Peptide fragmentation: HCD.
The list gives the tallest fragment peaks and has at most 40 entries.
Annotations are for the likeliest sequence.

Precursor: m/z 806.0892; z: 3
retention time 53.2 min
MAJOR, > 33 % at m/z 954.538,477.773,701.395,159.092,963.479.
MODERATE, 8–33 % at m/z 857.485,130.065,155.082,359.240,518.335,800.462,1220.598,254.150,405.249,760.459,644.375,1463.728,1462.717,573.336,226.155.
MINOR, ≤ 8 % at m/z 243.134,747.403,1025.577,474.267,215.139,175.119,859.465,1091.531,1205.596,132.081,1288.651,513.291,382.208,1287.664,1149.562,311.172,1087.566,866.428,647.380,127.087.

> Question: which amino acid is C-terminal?
Arginine [R].

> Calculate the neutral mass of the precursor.
The neutral mass is 2415.246 Da, from (m/z − 1.00728) × 3.

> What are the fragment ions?
175.119 [y1 +R], 359.240 [y3 +LA], 474.267 [y4 +D], 573.336 [y5 +V], 644.375 [y6 +A], 701.395 [y7 +G], 800.462 [y8 +V], 857.485 [y9 +G], 954.538 [y10 +P], 477.773 [y10²⁺], 1025.577 [y11 +A], 513.291 [y11²⁺], 1087.566 [y22²⁺], 243.134 [b2 +LE], 647.380 [b6], 760.459 [b7 +L], 1205.596 [b12], 1462.717 [b14 +WA], 215.139 [a2], 127.087 [int PG-CO], 155.082 [int PG], 254.150 [int PGV], 311.172 [int PGVG], 382.208 [int PGVGA], 405.249 [int PPPL], 518.335 [int PPPLL], 159.092 [Imm-W], 1463.728 [b14 iso1]

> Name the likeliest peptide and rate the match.
LEPPPLLGGDTDWAPGVGAVDLAR - 0.99

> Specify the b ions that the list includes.
b2, b6, b7, b12 and b14.

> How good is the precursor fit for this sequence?
Computed m/z 806.0884, giving +1.0 ppm error.

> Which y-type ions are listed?
y1, y3, y4, y5, y6, y7, y8, y9, y10, y11 and y22.

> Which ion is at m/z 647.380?
That peak, m/z 647.380, is b6: the first 6 residues (LEPPPL), charge 1+.